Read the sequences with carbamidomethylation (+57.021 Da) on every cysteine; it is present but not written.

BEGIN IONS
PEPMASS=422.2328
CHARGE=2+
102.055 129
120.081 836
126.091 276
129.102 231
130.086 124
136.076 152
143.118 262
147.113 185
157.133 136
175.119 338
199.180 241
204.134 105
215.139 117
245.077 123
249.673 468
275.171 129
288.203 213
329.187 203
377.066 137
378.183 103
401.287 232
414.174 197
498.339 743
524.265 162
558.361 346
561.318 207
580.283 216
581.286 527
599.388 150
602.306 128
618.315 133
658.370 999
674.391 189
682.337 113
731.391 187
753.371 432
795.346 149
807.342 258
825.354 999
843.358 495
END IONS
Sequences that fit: {"EDTPLLR": "98%"}
Modified residues: none
Molecular formula: C36H62N10O13
Mass error: +1.5 ppm
Backbone bonds with an ion: 5 of 6
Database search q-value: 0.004
Neutral mass: 842.451 Da
Order taken from the database: E1-D2
Annotation: 102.055: a1, 175.119: y1, 245.077: b2, 249.673: y4^2+, 288.203: y2, 401.287: y3, 498.339: y4, 599.388: y5

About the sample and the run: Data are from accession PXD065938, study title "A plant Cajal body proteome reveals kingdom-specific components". Organism(s): Nicotiana benthamiana. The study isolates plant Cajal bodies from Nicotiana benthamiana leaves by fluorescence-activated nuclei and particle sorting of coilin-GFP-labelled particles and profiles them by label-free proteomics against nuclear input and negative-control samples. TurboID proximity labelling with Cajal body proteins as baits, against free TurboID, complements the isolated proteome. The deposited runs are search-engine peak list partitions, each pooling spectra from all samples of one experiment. Experimental condition: material: leaf nuclear fractions and isolated Cajal bodies; extract: fluorescence-activated sorted nuclei and particles, crosslink reversed; method: label-free, Orbitrap Exploris 480, top20 HCD; pooled peak list. Peptides were generated by digestion with trypsin. Multiply charged fragments may be listed at their singly charged m/z, since the data were charge-deconvoluted.